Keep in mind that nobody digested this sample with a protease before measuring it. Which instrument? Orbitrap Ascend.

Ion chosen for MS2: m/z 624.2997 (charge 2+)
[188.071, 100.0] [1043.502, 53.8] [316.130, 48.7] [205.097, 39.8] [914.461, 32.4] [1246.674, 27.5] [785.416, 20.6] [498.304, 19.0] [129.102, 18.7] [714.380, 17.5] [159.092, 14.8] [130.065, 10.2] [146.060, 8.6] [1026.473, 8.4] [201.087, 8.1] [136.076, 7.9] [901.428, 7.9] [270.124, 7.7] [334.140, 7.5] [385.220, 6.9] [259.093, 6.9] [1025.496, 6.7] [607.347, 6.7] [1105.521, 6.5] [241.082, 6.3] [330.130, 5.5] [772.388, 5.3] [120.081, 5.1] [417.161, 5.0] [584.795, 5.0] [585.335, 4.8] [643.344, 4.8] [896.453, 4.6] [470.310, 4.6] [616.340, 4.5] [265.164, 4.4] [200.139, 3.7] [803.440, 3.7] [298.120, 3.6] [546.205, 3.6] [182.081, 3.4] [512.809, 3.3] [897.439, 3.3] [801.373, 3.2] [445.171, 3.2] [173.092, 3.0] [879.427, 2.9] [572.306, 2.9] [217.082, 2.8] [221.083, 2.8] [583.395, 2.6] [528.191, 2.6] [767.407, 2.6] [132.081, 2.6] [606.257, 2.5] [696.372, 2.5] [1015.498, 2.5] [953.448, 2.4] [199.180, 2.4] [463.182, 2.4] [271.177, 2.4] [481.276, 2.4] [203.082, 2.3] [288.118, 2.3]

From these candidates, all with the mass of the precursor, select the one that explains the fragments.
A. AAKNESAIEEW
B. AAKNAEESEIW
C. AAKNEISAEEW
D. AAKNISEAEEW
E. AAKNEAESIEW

AAKNISEAEEW, candidate D. b and y ions matched: 9 for A, 6 for B, 10 for C, 12 for D and 8 for E.

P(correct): 0.99
Peaks accounted for:
- b10, 1043.502
- y2-H2O, 316.130
- y1, 205.097
- b9, 914.461
- b8, 785.416
- b5, 498.304
- b7, 714.380
- imm. W, 159.092
- b10-NH3, 1026.473
- internal EA, 201.087
- y2, 334.140
- b4, 385.220
- internal EE, 259.093
- b10-H2O, 1025.496
- y9, 1105.521
- internal EE-H2O, 241.082
- internal EAE, 330.130
- internal SEAE, 417.161
- b6, 585.335
- b9-H2O, 896.453
- a5, 470.310
- internal AK, 200.139
- b9-NH3, 897.439
- y3-H2O, 445.171
- internal EA-CO, 173.092
- internal SE, 217.082
- b8-H2O, 767.407
- b7-H2O, 696.372
- y3, 463.182
- b3, 271.177
- b5-NH3, 481.276
- internal SEA, 288.118